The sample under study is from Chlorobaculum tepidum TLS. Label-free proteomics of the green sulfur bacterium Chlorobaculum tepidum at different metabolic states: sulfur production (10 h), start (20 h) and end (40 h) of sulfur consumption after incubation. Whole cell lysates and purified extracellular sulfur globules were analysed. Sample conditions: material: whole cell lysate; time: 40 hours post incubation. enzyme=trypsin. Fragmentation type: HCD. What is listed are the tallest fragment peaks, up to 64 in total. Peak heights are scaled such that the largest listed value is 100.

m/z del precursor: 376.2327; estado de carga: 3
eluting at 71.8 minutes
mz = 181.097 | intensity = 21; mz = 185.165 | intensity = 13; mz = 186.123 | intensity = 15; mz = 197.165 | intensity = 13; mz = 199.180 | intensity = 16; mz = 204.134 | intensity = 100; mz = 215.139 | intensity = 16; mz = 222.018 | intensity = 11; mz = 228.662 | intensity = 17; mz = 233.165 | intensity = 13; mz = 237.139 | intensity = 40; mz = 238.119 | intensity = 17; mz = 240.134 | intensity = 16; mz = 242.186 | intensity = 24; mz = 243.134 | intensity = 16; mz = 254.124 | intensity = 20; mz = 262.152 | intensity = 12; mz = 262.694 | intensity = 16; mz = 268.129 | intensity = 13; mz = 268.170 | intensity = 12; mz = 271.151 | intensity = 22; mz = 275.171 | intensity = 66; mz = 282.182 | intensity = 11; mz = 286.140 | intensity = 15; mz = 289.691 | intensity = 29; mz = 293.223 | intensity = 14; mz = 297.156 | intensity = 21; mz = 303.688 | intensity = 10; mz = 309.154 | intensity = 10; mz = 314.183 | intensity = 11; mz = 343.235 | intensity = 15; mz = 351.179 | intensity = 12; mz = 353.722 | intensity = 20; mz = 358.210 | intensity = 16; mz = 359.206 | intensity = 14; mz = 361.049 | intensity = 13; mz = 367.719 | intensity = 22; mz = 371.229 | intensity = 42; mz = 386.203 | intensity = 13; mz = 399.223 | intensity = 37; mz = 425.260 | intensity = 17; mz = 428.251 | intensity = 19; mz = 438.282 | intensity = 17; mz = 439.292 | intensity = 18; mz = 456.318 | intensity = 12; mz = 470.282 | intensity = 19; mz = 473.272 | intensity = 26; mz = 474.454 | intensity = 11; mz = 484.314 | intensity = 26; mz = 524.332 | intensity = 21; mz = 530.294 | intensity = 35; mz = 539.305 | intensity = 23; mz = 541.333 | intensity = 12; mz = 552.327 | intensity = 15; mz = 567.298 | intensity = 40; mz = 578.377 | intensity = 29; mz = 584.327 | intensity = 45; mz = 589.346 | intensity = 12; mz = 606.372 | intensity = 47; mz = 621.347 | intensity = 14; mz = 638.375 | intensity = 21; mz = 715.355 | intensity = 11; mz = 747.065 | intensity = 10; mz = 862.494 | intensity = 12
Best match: LKELIGPTAGK (prob. 0.99)
PTMs: none
Intensity explained: 31%
Stretches of unproven order: L1-K2, P7-T8, G10-K11
Assignments: 204.134 = y2+, 275.171 = y3+, 473.272 = y5+, 237.139 = y5++, 530.294 = y6+, 242.186 = b2+, 371.229 = b3+, 484.314 = b4+, 186.123 = y2-H2O+, 358.210 = y4-H2O+, 343.235 = a3+, 456.318 = a4+